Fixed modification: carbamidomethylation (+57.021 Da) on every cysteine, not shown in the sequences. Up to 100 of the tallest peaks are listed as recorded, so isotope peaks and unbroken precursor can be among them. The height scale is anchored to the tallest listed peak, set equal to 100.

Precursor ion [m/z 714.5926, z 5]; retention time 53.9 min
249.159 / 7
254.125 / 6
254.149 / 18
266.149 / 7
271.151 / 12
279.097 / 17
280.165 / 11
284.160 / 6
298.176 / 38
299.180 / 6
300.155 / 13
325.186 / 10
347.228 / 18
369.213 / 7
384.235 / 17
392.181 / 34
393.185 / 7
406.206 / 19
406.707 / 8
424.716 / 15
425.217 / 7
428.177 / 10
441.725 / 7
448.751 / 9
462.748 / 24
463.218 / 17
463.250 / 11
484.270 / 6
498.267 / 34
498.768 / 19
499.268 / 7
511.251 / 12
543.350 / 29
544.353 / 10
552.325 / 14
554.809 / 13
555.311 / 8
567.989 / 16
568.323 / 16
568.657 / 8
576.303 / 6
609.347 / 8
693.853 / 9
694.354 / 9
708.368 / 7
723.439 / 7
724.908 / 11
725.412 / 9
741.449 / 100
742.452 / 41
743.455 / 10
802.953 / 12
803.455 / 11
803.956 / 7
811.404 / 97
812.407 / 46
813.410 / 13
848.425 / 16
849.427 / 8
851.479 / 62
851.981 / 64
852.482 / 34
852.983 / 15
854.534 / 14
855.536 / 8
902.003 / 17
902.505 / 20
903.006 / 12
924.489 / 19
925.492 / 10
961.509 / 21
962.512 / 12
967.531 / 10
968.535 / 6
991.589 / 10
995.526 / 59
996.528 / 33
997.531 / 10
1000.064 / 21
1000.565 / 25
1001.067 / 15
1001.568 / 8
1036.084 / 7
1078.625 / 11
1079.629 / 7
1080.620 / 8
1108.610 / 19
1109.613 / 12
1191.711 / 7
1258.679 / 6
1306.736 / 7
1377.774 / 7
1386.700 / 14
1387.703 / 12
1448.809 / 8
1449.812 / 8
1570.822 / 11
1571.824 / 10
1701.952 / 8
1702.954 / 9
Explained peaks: y3 = 347.228; y5 = 543.350; y7 = 741.449; y8 = 854.534; y9 = 991.589; y10 = 1078.625; y11 = 1191.711; y12 = 1306.736; y13 = 1377.774; y14 = 1448.809; y14++ = 724.908; y16++ = 802.953; y17 = 1701.952; y17++ = 851.479; y17+++ = 567.989; y18++ = 902.003; y20++ = 1000.064; b2 = 271.151; b3 = 384.235; b5 = 552.325; b6 = 609.347; b8 = 811.404; b8++ = 406.206; b9 = 924.489; b9++ = 462.748; b10 = 995.526; b10++ = 498.267; b11 = 1108.610; b11++ = 554.809; b13 = 1386.700; b13++ = 693.853; b15 = 1570.822; y7-H2O = 723.439; b2-NH3 = 254.125; a10 = 967.531; a11 = 1080.620; internal-PGV = 254.149; internal-PVS-H2O = 266.149; internal-YD = 279.097; internal-PVT-H2O = 280.165; internal-PVS = 284.160; internal-PVT = 298.176; internal-DLA = 300.155; internal-PGVA = 325.186; internal-APVT = 369.213; internal-LYD = 392.181; internal-PAGSD = 428.177; internal-ALYD = 463.218; internal-PGVAAD = 511.251; internal-PVT 13C = 299.180; internal-LYD 13C = 393.185; b8++ 13C = 406.707; b9++ 13C = 463.250; b10++ 13C = 498.768; b10++ 13C2 = 499.268; y5 13C = 544.353; b11++ 13C = 555.311; y17+++ 13C = 568.323; y17+++ 13C2 = 568.657; b13++ 13C = 694.354; y14++ 13C = 725.412; y7 13C = 742.452; y7 13C2 = 743.455; y16++ 13C = 803.455; y16++ 13C2 = 803.956; b8 13C = 812.407; b8 13C2 = 813.410; y17++ 13C = 851.981; y17++ 13C2 = 852.482; y17++ 13C3 = 852.983; y8 13C = 855.536; y18++ 13C = 902.505; y18++ 13C2 = 903.006; b9 13C = 925.492; a10 13C = 968.535; b10 13C = 996.528; b10 13C2 = 997.531; y20++ 13C = 1000.565; y20++ 13C2 = 1001.067; y20++ 13C3 = 1001.568; y10 13C = 1079.629; b11 13C = 1109.613; b13 13C = 1387.703; y14 13C = 1449.812; b15 13C = 1571.824; y17 13C = 1702.954
Putative IDs:
1. NRLPAGSDLALYDIAPVTPGVAADLSHIPTPVSIK (prob. 99%)
Monoisotopic mass: 3567.9301 Da
Precursor error: -1.0 ppm
Cleavages seen: 23 of 34
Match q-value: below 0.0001
Taxon: Aliivibrio salmonicida
Measured neutral mass: 3567.927 Da

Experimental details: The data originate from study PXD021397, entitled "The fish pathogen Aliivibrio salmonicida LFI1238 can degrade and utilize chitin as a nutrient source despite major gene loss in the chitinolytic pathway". The biological source of the sample is Aliivibrio salmonicida LFI1238. Conditions of this sample: strain: LFI1238; medium: minimal medium with 1% beta-chitin as sole carbon source; time: mid-exponential phase. Digest: trypsin. Mass spectrometer Q Exactive, fragmentation HCD.